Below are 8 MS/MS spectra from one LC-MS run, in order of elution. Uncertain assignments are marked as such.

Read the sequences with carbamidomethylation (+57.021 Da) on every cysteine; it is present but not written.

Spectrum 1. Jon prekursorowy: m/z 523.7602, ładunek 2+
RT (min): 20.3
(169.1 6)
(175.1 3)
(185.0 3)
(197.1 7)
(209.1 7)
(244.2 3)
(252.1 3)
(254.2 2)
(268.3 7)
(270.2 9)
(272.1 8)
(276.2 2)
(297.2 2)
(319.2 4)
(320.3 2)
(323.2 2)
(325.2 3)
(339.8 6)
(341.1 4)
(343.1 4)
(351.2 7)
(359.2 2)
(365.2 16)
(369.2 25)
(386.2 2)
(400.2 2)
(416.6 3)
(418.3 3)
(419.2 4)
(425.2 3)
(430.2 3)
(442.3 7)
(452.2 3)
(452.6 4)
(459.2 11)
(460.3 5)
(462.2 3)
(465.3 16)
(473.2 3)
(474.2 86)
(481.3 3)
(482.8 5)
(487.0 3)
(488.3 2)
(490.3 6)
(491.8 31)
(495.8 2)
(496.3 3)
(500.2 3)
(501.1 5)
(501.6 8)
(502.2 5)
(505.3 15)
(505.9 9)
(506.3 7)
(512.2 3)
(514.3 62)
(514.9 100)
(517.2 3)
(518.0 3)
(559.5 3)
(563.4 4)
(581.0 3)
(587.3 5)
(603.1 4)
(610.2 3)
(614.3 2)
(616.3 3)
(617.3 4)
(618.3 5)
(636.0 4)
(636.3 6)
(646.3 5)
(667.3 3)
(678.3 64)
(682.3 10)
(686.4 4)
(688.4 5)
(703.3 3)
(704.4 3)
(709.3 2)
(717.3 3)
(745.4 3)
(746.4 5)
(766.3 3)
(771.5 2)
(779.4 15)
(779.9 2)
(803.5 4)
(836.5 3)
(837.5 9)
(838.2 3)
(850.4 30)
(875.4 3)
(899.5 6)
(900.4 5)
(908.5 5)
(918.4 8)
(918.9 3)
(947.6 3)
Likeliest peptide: VPATPTDAM(+15.99)K - almost certain
Calculated monoisotopic mass: 1045.5114 Da | Mass error: -5.3 ppm
Assignments: y3+ 365.2, y6+ 678.3, y7+ 779.4, y8+ 850.4, y9++ 474.2, b2+ 197.1, b3+ 268.3, b4+ 369.2, b7+ 682.3, y4-H2O+ 462.2, y9-H2O++ 465.3, b4-H2O+ 351.2, a2+ 169.1, prec-H2O++ 514.9

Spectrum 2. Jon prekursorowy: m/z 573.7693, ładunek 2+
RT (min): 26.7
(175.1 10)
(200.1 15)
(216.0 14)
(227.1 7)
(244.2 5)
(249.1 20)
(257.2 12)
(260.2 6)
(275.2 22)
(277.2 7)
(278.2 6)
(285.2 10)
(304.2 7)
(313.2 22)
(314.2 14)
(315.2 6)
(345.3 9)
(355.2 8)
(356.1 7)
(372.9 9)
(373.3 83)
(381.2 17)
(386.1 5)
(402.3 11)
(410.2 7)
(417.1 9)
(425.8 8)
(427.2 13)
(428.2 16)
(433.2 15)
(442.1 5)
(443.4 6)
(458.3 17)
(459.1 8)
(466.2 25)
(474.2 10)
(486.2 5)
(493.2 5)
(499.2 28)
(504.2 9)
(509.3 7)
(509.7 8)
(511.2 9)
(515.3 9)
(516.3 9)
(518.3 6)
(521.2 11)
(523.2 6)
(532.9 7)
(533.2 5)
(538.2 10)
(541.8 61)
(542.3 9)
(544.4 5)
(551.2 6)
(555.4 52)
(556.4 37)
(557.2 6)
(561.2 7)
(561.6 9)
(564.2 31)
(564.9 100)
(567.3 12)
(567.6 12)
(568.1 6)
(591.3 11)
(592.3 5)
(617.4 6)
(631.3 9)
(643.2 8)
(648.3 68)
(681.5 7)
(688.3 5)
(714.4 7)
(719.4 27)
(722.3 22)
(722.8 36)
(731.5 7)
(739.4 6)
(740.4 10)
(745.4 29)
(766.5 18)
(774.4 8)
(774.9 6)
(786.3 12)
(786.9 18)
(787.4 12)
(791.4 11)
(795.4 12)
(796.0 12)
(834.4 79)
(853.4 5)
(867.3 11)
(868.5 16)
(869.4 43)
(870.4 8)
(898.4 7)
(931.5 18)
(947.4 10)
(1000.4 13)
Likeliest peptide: GAAIDAGSAEER - almost certain
Calculated monoisotopic mass: 1145.5313 Da | Mass error: -6.3 ppm
Assignments: y1+ 175.1, y2+ 304.2, y3+ 433.2, y4+ 504.2, y5+ 591.3, y6+ 648.3, y7+ 719.4, y8+ 834.4, y9+ 947.4, y10++ 509.7, b3+ 200.1, b4+ 313.2, b5+ 428.2, b6+ 499.2, b8+ 643.2, b9+ 714.4, y4-H2O+ 486.2, y6-NH3+ 631.3, y10-H2O+ 1000.4, b5-H2O+ 410.2, b7-H2O+ 538.2, a4+ 285.2, prec-H2O++ 564.9, y5+ iso1 592.3

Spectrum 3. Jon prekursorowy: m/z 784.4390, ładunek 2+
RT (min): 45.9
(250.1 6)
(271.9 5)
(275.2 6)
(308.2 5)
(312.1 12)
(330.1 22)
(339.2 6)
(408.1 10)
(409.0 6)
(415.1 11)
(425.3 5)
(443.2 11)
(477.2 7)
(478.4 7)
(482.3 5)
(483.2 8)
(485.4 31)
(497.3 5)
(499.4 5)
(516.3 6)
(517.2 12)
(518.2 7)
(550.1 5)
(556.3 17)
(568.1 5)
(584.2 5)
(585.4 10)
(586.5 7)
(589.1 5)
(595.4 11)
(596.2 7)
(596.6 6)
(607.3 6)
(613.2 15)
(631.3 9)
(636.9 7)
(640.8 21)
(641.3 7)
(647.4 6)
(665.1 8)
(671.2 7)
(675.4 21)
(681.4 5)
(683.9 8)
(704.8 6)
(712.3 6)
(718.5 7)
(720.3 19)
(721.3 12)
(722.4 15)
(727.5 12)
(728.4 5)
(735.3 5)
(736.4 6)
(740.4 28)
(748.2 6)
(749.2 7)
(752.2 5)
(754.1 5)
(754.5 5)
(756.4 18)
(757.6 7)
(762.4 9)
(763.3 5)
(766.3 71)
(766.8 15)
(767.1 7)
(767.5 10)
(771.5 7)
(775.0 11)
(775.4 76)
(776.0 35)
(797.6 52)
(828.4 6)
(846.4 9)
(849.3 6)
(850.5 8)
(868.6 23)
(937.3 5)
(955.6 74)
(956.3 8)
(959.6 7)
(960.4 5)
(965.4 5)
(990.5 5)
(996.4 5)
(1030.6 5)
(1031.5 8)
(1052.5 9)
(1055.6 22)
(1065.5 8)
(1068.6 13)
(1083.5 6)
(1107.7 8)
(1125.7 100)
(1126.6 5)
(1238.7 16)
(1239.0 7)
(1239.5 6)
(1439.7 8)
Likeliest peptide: NSQIGLSAGPGTPIKK - almost certain
Calculated monoisotopic mass: 1566.8730 Da | Mass error: -6.1 ppm
Assignments: y2+ 275.2, y4+ 485.4, y7+ 740.4, y8+ 797.6, y9+ 868.6, y10+ 955.6, y11+ 1068.6, y12+ 1125.7, y13+ 1238.7, y15++ 727.5, b3+ 330.1, b4+ 443.2, b6+ 613.2, b8+ 771.5, b9+ 828.4, b12+ 1083.5, y7-H2O+ 722.4, y9-H2O+ 850.5, y12-H2O+ 1107.7, b3-H2O+ 312.1, b4-H2O+ 425.3, b5-H2O+ 482.3, b5-NH3+ 483.2, b6-H2O+ 595.4, b8-NH3+ 754.5, b11-NH3+ 965.4, b12-H2O+ 1065.5, a4+ 415.1, a6+ 585.4, a12+ 1055.6, prec-H2O++ 775.4, y12+ iso1 1126.6

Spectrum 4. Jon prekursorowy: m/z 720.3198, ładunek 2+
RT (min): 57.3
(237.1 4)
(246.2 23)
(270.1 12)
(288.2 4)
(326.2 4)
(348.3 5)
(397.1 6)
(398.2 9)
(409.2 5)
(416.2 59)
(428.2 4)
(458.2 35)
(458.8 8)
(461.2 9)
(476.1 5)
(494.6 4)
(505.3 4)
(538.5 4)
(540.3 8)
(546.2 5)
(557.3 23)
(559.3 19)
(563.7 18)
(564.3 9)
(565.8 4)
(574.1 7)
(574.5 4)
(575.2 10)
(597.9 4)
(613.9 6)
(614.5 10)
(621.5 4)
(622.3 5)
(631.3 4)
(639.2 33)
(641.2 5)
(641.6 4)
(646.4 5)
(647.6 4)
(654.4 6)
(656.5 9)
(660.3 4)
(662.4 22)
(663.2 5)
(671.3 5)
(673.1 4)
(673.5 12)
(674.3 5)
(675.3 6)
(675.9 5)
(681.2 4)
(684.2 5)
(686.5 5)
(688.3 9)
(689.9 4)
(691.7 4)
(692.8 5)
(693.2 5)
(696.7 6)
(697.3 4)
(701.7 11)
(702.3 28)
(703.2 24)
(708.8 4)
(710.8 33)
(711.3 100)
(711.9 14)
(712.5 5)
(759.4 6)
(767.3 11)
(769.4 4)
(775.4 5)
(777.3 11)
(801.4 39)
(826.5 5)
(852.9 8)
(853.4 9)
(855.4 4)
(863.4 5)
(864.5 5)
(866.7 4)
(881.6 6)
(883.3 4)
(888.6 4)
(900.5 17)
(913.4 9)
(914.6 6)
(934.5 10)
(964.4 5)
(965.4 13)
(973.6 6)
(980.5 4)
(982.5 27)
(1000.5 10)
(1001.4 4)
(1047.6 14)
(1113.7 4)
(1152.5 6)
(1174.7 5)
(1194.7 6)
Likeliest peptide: GGMM(+15.99)FVQNTPDAR - more likely than not or GGM(+15.99)MFVQNTPDAR - less likely
Positional isomers that this scan does not fully resolve.
Assignments under the best match: y2+ 246.2, y4+ 458.2, y5+ 559.3, y6+ 673.5, y7+ 801.4, y8+ 900.5, y9+ 1047.6, b5+ 540.3, b6+ 639.2, b7+ 767.3, b9+ 982.5, b8-H2O+ 863.4, b9-H2O+ 964.4, b9-NH3+ 965.4, prec-H2O++ 711.3, y6+ iso1 674.3

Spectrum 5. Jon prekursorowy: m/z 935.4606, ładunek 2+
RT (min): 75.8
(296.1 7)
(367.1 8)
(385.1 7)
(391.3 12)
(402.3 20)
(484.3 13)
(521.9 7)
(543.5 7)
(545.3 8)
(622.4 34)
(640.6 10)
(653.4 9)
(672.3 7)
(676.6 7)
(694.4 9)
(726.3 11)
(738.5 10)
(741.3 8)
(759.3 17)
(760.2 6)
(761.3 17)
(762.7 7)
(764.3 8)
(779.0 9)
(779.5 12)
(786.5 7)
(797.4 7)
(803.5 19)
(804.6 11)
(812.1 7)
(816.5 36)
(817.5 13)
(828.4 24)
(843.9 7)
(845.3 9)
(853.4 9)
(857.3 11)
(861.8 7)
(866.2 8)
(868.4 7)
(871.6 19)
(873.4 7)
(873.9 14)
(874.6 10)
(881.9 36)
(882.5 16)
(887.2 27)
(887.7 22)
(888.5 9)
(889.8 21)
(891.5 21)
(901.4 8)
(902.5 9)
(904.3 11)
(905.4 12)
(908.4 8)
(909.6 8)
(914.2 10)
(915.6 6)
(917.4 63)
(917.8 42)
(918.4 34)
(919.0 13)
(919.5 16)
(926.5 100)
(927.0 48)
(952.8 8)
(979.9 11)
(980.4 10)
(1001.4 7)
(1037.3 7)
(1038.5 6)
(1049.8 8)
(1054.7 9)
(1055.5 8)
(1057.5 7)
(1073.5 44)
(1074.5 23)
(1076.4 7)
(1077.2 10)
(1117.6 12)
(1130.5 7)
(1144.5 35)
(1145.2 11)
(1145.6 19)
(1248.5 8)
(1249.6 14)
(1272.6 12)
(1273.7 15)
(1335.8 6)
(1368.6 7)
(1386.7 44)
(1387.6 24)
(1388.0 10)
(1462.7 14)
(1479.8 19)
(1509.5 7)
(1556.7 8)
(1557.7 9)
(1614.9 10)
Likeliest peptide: EAIAVNQAWAGHSGSPFK - almost certain
Calculated monoisotopic mass: 1868.9169 Da | Mass error: -5.5 ppm
Assignments: y3+ 391.3, y6+ 622.4, y7+ 759.3, y8+ 816.5, y10+ 1073.5, y11+ 1144.5, y12+ 1272.6, y13+ 1386.7, y15++ 779.0, b5+ 484.3, b7+ 726.3, b8+ 797.4, b10+ 1054.7, b13+ 1335.8, b15+ 1479.8, y13-H2O+ 1368.6, b3-H2O+ 296.1, b15-NH3+ 1462.7, prec-H2O++ 926.5, y7+ iso1 760.2, y8+ iso1 817.5, y10+ iso1 1074.5, y13+ iso1 1387.6

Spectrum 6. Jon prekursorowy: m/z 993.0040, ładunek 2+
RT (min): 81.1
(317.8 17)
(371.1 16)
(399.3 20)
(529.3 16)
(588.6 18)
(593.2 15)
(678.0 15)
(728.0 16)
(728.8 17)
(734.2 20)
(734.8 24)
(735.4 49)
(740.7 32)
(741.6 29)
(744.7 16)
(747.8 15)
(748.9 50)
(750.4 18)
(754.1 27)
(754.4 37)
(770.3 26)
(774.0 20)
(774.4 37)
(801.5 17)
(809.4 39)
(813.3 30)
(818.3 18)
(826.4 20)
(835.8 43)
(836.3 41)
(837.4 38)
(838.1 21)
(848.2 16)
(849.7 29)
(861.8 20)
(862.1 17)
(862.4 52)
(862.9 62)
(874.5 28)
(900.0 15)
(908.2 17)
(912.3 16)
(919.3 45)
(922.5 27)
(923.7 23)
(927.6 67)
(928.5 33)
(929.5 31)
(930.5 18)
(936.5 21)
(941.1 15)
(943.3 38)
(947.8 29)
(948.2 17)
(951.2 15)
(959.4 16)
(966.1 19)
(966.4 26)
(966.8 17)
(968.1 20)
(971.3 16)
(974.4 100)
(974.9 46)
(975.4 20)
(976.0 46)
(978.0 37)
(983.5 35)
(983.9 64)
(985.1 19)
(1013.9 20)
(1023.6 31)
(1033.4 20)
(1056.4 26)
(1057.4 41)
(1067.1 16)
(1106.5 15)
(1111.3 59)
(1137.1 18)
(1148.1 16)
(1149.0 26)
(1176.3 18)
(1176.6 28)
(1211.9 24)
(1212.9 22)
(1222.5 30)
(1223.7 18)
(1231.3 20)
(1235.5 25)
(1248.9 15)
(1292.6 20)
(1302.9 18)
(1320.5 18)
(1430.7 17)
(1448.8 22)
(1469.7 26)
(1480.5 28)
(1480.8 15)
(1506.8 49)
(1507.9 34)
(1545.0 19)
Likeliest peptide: VVLQDGAAHAVDSSELAFR - highly likely
Calculated monoisotopic mass: 1984.0014 Da | Mass error: -4.0 ppm
Assignments: y7+ 809.4, y9+ 1023.6, y14+ 1430.7, y18++ 943.3, b8+ 754.4, b12+ 1176.6, b15++ 740.7, b9-NH3+ 874.5, prec-H2O++ 983.9

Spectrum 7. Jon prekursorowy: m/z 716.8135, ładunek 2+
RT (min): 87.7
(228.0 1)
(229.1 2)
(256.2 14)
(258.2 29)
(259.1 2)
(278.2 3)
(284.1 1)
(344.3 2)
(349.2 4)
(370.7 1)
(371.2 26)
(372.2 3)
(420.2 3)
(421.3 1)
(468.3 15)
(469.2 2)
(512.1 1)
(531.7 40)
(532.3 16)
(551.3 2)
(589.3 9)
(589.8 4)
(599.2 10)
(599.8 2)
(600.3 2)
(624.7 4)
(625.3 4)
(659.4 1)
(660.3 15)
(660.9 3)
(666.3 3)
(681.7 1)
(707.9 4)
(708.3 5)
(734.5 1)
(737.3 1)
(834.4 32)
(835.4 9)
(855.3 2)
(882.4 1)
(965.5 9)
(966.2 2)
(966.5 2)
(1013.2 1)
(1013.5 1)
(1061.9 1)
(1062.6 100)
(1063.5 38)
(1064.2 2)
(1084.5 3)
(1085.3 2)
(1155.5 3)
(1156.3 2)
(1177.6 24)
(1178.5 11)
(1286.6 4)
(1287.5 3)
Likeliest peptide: (+42.01)-AAADPMPADMAAMK - almost certain
Calculated monoisotopic mass: 1431.6196 Da | Mass error: -5.0 ppm
Assignments: y2+ 278.2, y3+ 349.2, y4+ 420.2, y5+ 551.3, y6+ 666.3, y8+ 834.4, y9+ 965.5, y10+ 1062.6, y10++ 531.7, y11+ 1177.6, y11++ 589.3, y12++ 624.7, y13++ 660.3, b3+ 256.2, b4+ 371.2, b5+ 468.3, b6+ 599.2, b9+ 882.4, b11+ 1084.5, b12+ 1155.5, b13+ 1286.6, prec-H2O++ 707.9, b4+ iso1 372.2, b5+ iso1 469.2, y8+ iso1 835.4, y10+ iso1 1063.5, b11+ iso1 1085.3, b12+ iso1 1156.3, y11+ iso1 1178.5, b13+ iso1 1287.5

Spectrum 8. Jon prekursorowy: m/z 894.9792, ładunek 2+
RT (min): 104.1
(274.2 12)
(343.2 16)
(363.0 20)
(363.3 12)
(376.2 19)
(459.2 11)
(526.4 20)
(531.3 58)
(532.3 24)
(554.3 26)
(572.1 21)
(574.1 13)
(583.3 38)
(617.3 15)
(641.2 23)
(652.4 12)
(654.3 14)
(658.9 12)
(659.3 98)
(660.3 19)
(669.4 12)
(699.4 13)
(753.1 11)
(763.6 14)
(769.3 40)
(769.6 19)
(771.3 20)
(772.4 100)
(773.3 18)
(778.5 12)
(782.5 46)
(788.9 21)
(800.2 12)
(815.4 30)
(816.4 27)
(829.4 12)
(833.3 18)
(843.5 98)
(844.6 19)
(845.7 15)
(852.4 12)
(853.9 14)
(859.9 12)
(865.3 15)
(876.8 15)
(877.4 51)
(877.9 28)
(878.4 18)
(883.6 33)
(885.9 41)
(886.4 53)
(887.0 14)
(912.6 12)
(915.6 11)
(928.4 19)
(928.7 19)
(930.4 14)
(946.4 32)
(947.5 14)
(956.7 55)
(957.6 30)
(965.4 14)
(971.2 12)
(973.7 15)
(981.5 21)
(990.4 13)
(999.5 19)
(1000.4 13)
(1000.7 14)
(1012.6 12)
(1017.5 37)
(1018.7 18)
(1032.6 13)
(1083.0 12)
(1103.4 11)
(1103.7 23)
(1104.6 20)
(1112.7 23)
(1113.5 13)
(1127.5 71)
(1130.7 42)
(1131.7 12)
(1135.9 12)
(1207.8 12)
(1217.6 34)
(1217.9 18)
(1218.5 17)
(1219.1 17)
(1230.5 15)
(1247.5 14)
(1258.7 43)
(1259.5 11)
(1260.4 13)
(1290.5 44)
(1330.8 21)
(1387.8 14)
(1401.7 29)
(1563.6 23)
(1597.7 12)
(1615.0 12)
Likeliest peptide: AGTSAALNFLALQQEVR - almost certain
Calculated monoisotopic mass: 1787.9530 Da | Mass error: -5.1 ppm
Assignments: y2+ 274.2, y4+ 531.3, y5+ 659.3, y6+ 772.4, y7+ 843.5, y8+ 956.7, y9+ 1103.7, y10+ 1217.6, y11+ 1330.8, y12+ 1401.7, b6+ 459.2, b7+ 572.1, b10+ 946.4, b11+ 1017.5, b12+ 1130.7, b13+ 1258.7, b7-H2O+ 554.3, b8-NH3+ 669.4, b9-H2O+ 815.4, b10-H2O+ 928.4, b11-H2O+ 999.5, b12-H2O+ 1112.7, prec-H2O++ 886.4, y4+ iso1 532.3, y5+ iso1 660.3, y6+ iso1 773.3, y7+ iso1 844.6, b10+ iso1 947.5, y8+ iso1 957.6, b11-H2O+ iso1 1000.4, b11+ iso1 1018.7, y9+ iso1 1104.6, b12+ iso1 1131.7

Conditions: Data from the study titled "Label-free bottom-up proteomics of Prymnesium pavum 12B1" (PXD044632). The sample was taken from Prymnesium parvum. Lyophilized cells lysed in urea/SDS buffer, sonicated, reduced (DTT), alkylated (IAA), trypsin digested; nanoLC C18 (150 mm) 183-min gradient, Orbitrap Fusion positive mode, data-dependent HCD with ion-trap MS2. Sample conditions: strain: 12B1; material: lyophilized cell pellet; extract: tryptic peptides (urea/SDS lysate). Protease for the digest: trypsin. Precursors were fragmented using CID; instrument: Orbitrap Fusion. Fragment tolerance: 0.5 m/z.